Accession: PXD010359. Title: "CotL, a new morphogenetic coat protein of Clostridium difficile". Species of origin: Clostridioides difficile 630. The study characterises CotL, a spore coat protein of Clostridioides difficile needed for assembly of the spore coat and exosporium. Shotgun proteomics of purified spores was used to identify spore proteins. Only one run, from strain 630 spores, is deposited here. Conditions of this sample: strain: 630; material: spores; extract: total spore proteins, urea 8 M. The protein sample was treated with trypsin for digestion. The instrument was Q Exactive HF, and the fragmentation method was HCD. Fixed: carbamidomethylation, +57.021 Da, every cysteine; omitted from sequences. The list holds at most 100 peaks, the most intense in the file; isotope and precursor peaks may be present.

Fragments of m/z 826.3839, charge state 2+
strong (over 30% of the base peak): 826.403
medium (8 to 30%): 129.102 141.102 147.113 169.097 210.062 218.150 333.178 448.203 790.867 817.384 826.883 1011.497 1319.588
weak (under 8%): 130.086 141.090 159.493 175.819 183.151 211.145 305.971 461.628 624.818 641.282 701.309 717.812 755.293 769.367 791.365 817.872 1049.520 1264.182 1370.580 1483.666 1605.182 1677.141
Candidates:
1) APIEDDKKFCN(+0.98)DAK: 0.99
Elemental formula: C70H110N18O26S | Theoretical neutral mass: 1650.7559 Da | Precursor error: -1.6 ppm | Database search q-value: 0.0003 | Protein: Aminotransferase (CD630_28280, Q183R4) | Neutral mass: 1650.753 Da
Fragment annotation: 147.11 is y(1) | 218.15 is y(2) | 333.18 is y(3) | 448.20 is y(4) | 755.29 is y(6) | 1011.50 is y(8) | 1370.58 is y(11) | 1483.67 is y(12) | 790.87 is y(13)(2+) | 169.10 is b(2) | 641.28 is b(6) | 769.37 is b(7) | 1319.59 is b(11) | 717.81 is b(12)(2+) | 129.10 is y(1)-18 | 130.09 is y(1)-17 | 141.10 is a(2) | 817.38 is parent-18(2+) | 817.87 is parent-17(2+) | 183.15 is internal PI-28 | 211.15 is internal PI | 791.37 is y(13)(2+) isotope